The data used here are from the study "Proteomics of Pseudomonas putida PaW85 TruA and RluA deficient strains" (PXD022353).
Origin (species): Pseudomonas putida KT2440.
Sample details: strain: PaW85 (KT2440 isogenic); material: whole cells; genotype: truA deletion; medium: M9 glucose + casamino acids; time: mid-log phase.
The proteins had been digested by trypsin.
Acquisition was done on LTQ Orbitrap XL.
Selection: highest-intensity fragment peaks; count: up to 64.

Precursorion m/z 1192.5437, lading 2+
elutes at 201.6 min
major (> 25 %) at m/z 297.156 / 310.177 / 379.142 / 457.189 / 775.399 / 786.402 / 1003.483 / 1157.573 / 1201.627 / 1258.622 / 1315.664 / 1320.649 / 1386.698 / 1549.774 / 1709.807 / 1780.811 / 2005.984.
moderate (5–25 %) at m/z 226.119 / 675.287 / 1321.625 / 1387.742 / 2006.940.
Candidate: AFC[Carbamidomethyl]PQAC[Carbamidomethyl]YAGGPGNFSYLLYK
How sure: 0.90
Modifications: carbamidomethylation on C3 and carbamidomethylation on C7 | Precursor error: -1.6 ppm | Share of listed intensity explained: 77% | Protein's organism: Pseudomonas putida | Precursor neutral mass: 2383.073 Da | Residues whose order the peaks leave open: A1-C3, P4-Q5, P12-L19, Y20-K21
Marked peaks: 226.12 = internal-PQ, 297.16 = internal-PQA, 310.18 = y2, 379.14 = b3, 457.19 = internal-C[Carbamidomethyl]PQA, 675.29 = b6, 775.40 = y14^2, 1003.48 = y18^2, 1201.63 = y10, 1258.62 = y11, 1315.66 = y12, 1386.70 = y13, 1549.77 = y14, 1709.81 = y15, 1780.81 = y16, 2005.98 = y18